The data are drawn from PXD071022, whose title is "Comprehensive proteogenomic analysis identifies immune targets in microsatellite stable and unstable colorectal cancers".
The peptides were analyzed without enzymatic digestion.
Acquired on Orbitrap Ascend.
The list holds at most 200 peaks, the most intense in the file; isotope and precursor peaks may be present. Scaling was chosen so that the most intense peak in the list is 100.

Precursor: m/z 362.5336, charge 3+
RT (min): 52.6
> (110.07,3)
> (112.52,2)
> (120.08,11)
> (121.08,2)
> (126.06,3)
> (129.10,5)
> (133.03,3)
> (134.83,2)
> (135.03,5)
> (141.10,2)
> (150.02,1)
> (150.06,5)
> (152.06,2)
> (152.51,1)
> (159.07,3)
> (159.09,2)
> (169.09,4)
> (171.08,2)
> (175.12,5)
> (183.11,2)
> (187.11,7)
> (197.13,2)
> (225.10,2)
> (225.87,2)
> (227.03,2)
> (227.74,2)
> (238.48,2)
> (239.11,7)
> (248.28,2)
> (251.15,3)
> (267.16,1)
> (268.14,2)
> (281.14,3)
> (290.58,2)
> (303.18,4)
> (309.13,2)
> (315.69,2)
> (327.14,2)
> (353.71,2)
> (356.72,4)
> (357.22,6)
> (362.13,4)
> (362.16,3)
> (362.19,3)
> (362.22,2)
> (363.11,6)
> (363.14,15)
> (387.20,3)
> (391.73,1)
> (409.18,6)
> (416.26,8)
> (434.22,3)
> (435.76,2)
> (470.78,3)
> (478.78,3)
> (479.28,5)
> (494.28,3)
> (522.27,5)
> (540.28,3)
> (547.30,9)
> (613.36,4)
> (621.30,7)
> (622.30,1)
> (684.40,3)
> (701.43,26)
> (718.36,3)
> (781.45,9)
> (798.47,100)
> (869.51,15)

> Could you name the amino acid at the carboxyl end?
It is arginine (R).

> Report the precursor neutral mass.
Take the m/z, subtract 1.00728, multiply what remains by 3, and you get 1084.579 Da.

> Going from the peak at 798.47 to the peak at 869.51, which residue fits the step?
Gap 71.04: alanine (A), residue mass 71.04.

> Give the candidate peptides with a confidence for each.
ESAPAWRLR
Estimated confidence: 0.99

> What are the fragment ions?
159.09 imm(W) | 175.12 y1 | 315.69 y4++ | 478.78 y8++ | 613.36 y4-NH3 | 684.40 y5-NH3 | 701.43 y5 | 781.45 y6-NH3 | 798.47 y6 | 869.51 y7

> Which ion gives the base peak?
The signal at m/z 798.47 corresponds to y6, namely the last 6 residues (PAWRLR), charge 1+.